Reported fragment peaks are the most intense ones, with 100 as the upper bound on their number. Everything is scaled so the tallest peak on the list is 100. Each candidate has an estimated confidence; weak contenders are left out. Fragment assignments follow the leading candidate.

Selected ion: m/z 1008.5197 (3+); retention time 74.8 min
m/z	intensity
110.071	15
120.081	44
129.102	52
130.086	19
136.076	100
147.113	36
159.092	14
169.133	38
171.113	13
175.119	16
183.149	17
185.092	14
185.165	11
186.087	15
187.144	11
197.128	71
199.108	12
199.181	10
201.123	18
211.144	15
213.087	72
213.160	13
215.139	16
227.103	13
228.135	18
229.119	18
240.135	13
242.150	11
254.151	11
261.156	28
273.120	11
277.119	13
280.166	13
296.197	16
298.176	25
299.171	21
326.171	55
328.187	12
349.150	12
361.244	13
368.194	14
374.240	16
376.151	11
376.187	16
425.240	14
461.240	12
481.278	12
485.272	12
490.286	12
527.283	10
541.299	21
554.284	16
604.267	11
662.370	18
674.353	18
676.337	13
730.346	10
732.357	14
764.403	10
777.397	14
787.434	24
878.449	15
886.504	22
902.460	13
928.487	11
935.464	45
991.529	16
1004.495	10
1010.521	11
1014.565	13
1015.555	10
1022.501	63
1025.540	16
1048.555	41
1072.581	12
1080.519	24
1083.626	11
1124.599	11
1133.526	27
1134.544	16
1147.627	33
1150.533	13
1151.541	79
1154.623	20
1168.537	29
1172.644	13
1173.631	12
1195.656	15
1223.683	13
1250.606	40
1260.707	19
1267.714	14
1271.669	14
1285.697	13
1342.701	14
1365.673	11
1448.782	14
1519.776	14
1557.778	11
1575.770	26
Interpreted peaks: 147.113 -> y1 +K | 361.244 -> y3 +TI | 490.286 -> y4 +E | 662.370 -> y6 +TA | 777.397 -> y7 +D | 878.449 -> y8 +T | 935.464 -> y9 +G | 1022.501 -> y10 +S | 1151.541 -> y11 +E | 1250.606 -> y12 +V | 1575.770 -> y15 +PDI | 171.113 -> b2 +LG | 299.171 -> b3 +Q | 527.283 -> b5 +ID | 674.353 -> b6 +F | 787.434 -> b7 +L | 886.504 -> b8 +V | 1014.565 -> b9 +Q | 1172.644 -> b11 +GT | 1285.697 -> b12 +L | 1448.782 -> b13 +Y | 129.102 -> y1-H2O | 130.086 -> y1-NH3 | 1004.495 -> y10-H2O | 1133.526 -> y11-H2O | 1557.778 -> y15-H2O | 1154.623 -> b11-H2O | 1267.714 -> b12-H2O | 326.171 -> int(PDI) | 328.187 -> int(DIV) | 376.151 -> int(YPD) | 376.187 -> int(IDF) | 425.240 -> int(PDIV) | 554.284 -> int(PDIVE) | 120.081 -> immonium F | 136.076 -> immonium Y
What it could be:
1) LGQIDFLVQGTLYPDIVESGTDTAETIK (confidence 0.99)
Calculated monoisotopic mass: 3022.5387 Da | Precursor mass error: -0.5 ppm | Explained intensity: 46% | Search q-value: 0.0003

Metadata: For digestion, trypsin was used. Run on Orbitrap Exploris 480, fragmented with HCD.